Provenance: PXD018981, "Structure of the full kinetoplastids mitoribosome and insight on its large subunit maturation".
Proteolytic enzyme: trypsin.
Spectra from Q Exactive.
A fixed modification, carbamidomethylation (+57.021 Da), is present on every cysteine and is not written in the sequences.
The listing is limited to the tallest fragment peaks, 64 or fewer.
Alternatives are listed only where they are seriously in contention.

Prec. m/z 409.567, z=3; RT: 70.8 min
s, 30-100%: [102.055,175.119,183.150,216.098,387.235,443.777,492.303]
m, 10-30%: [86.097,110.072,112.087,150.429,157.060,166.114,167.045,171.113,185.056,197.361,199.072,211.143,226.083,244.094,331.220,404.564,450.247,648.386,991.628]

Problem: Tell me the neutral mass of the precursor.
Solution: 1225.679 Da. Working: subtract the proton mass 1.00728 from the m/z, then multiply by 3.

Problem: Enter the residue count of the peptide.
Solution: Its length is 10 residues.

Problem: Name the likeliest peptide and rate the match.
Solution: NEPITLIDRR, 99%

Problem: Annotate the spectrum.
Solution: {"L/I immonium": 86.097, "E immonium": 102.055, "R-NH3 immonium": 112.087, "y2++": 166.114, "y1": 175.119, "int PI-CO": 183.150, "int PI": 211.143, "a2": 216.098, "b2-H2O": 226.083, "b2": 244.094, "y2": 331.220, "y6++": 387.235, "y7++": 443.777, "y8++": 492.303}